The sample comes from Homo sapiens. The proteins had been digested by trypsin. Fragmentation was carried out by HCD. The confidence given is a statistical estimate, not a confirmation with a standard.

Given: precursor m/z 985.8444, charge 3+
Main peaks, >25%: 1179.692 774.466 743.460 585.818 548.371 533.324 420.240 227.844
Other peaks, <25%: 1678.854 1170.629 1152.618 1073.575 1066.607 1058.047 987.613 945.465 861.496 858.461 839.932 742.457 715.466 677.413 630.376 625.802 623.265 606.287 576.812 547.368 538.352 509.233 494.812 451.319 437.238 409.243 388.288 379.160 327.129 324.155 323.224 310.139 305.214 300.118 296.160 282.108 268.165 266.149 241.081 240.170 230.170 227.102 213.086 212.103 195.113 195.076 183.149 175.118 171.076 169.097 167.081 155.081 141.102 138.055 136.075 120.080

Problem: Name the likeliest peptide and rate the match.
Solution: (+304.21)-DLPLPPELPGGDLS(+79.97)PPDSPEPK(+304.21) (confidence 99%)

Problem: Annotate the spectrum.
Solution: int(PG) (155.081), int(PP) (195.113), int(PGG) (212.103), int(PD) (213.086), int(PE) (227.102), int(LPG) (268.165), int(PDS-H2O) (282.108), int(PDS) (300.118), intact tag (305.214), int(PPD) (310.139), int(PPE) (324.155), int(PGGD) (327.129), b1 (420.240), int(LPPE) (437.238), y1 (451.319), b2 (533.324), y2 (548.371), y8-H2O++ (576.812), y8++ (585.818), int(PPDSPE) (623.265), b3 (630.376), y3 (677.413), a4 (715.466), b4 (743.460), y4 (774.466), y14-H3PO4++ (839.932), y5 (861.496), y15++ (945.465), y18-H3PO4++ (1058.047), b7 (1066.607), y7 (1073.575), y8-H2O (1152.618), y8 (1170.629), b8 (1179.692), y14-H3PO4 (1678.854)

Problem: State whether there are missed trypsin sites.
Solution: Count: 0.

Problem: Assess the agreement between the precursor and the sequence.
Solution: Against the calculated m/z of 985.8464, the error is -2.1 ppm.